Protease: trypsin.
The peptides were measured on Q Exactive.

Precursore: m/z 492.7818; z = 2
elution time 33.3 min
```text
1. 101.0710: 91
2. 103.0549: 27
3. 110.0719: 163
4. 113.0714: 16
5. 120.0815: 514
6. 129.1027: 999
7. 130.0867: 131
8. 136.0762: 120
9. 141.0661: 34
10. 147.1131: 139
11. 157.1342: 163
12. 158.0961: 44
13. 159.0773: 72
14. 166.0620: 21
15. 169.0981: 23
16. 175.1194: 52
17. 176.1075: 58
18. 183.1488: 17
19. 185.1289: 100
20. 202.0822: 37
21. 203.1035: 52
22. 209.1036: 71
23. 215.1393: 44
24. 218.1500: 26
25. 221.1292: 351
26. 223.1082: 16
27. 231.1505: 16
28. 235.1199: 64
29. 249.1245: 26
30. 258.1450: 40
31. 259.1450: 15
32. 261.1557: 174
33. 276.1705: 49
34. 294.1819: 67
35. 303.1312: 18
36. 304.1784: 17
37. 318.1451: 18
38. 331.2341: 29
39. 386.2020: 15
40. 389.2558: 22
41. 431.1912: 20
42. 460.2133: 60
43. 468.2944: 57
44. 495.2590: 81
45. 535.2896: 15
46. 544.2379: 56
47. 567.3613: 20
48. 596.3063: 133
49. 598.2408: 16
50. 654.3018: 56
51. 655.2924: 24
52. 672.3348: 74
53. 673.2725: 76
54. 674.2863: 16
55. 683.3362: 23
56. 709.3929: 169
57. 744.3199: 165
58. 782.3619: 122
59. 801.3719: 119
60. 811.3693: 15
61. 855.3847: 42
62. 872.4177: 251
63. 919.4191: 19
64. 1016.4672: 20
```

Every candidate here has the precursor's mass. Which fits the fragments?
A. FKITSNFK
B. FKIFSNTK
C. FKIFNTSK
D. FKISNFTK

FKITSNFK, listed as A.

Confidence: almost certain, 99%
Peak assignments: 147.1131: y(1) | 294.1819: y(2) | 495.2590: y(4) | 596.3063: y(5) | 709.3929: y(6) | 276.1705: b(2) | 389.2558: b(3) | 129.1027: y(1)-H2O | 130.0867: y(1)-NH3 | 259.1450: b(2)-NH3 | 303.1312: int TSN | 120.0815: F immonium